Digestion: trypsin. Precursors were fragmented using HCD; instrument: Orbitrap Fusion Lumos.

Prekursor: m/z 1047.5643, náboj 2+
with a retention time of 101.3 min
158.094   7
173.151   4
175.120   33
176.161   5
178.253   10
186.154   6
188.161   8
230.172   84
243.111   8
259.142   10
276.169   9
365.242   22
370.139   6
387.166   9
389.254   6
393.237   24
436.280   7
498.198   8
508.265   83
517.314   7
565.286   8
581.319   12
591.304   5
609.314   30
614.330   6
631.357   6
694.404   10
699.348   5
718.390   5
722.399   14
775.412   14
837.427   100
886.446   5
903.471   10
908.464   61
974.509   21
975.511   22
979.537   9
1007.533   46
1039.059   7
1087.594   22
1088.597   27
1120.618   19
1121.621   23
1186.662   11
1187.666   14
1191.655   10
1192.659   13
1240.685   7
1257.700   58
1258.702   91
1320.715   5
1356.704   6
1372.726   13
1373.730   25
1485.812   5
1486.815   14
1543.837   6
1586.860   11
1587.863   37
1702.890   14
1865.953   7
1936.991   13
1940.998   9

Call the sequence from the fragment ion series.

Neutral precursor mass: 2093.114 Da, from m/z 1047.5643 at charge 2+.

y ions read from the C-terminal end; the starting point is water plus a proton (19.018):
y1 175.120: +156.102 = R
y2 276.169: +101.049 = T
y3 389.254: +113.085 = L/I
y4 517.314: +128.060 = Q
y5 631.357: +114.043 = N
y6 718.390: +87.033 = S
y7 775.412: +57.022 = G
y8 903.471: +128.059 = Q
y9 974.509: +71.038 = A
y10 1087.594: +113.085 = L/I
y11 1186.662: +99.068 = V
y12 1257.700: +71.038 = A
y13 1372.726: +115.026 = D
y14 1485.812: +113.086 = L/I
y15 1586.860: +101.048 = T
Delta mass, final y ion to intact peptide (MH+): 507.26 = a gap that may be D + Y, or F + M, after taking off the terminal +229.16 (this step gives no order)

We read the b series from the N-terminus, starting from a proton (1.007):
b1 393.237: +392.230 = Y with the terminal +229.16
b2 508.265: +115.028 = D
b3 609.314: +101.049 = T
b4 722.399: +113.085 = L/I
b5 837.427: +115.028 = D
b6 908.464: +71.037 = A
b7 1007.533: +99.069 = V
b8 1120.618: +113.085 = L/I
b9 1191.655: +71.037 = A

Answer: the peptide is [+229.1629]-YDTLDAVLAQGSNQITR, with calculated mass 2093.096 Da. Note that the steps do not separate L from I.

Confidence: 0.99
Interpreted peaks: 158.094 y1-NH3, 175.120 y1, 230.172 cleaved tag, 243.111 internal NQ, 259.142 y2-NH3, 276.169 y2, 365.242 a1, 387.166 internal QGSN, 389.254 y3, 393.237 b1, 508.265 b2, 517.314 y4, 581.319 a3, 591.304 b3-H2O, 609.314 b3, 614.330 y5-NH3, 631.357 y5, 694.404 a4, 718.390 y6, 722.399 b4, 775.412 y7, 837.427 b5, 886.446 y8-NH3, 903.471 y8, 908.464 b6, 974.509 y9, 975.511 y9 isotope, 979.537 a7, 1007.533 b7, 1039.059 p-NH3(2+), 1087.594 y10, 1088.597 y10 isotope, 1120.618 b8, 1121.621 b8 isotope, 1186.662 y11, 1187.666 y11 isotope, 1191.655 b9, 1192.659 b9 isotope, 1240.685 y12-NH3, 1257.700 y12, 1372.726 y13, 1485.812 y14, 1586.860 y15